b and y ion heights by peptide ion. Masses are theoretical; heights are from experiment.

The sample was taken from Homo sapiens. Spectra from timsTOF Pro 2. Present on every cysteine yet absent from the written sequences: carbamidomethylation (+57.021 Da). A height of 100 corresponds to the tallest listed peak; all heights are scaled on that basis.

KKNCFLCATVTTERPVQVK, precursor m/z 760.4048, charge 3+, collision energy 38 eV
	476.231/50.0 b7²⁺
	478.780/42.9 y8²⁺
	511.749/51.1 b8²⁺
	562.273/54.3 b9²⁺
	570.361/56.0 y5
	629.362/28.8 y11²⁺
	664.880/45.7 y12²⁺
	678.339/37.5 b5
	726.462/41.3 y6
	744.896/47.8 y13²⁺
	791.423/7.6 b6
	801.438/33.2 y14²⁺
	855.427/27.7 b14²⁺
	855.505/24.5 y7
	874.972/60.3 y15²⁺
	951.454/100.0 b7
	954.987/27.7 y16²⁺
	1017.517/40.8 b17²⁺
	1022.491/12.5 b8
	1057.600/28.3 y9
	1067.051/59.2 b18²⁺
	1123.539/21.7 b9
	1222.607/33.7 b10
	1323.655/29.3 b11

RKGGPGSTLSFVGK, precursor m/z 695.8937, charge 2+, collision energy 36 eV
	303.203/69.3 y3
	450.271/52.5 y4
	537.303/66.4 y5
	553.320/47.5 b6
	650.387/18.8 y6
	741.400/49.5 b8
	751.435/43.6 y7
	854.484/65.3 b9
	941.516/75.2 b10
	1088.585/30.7 b11
	1187.653/62.4 b12
	1234.679/93.1 y13
	1244.675/100.0 b13

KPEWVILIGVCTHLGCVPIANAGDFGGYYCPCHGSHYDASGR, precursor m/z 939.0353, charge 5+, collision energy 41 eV
	505.237/57.5 y5
	672.281/53.9 y12²⁺
	752.296/68.8 y13²⁺
	823.958/100.0 b14²⁺
	833.828/48.2 y14²⁺
	932.484/87.9 b16²⁺
	943.870/69.5 y16²⁺
	949.412/48.2 y9
	972.381/56.7 y17²⁺
	979.598/49.6 b8
	982.018/54.6 b17²⁺
	1045.915/86.5 y18²⁺
	1087.087/62.4 b19²⁺
	1103.429/51.8 y19²⁺
	1122.605/60.3 b20²⁺
	1131.939/69.5 y20²⁺
	1167.458/41.8 y21²⁺
	1215.145/73.8 b22²⁺
	1224.479/35.4 y22²⁺
	1431.725/27.7 b27²⁺

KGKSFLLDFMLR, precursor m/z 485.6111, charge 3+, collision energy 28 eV
	288.203/47.4 y2
	341.173/12.1 y5²⁺
	419.243/27.7 y3
	548.319/89.6 b5
	566.312/28.3 y4
	661.403/62.5 b6
	681.339/100.0 y5
	774.487/30.6 b7
	794.423/86.7 y6
	889.514/48.0 b8
	907.507/33.0 y7
	1036.583/55.5 b9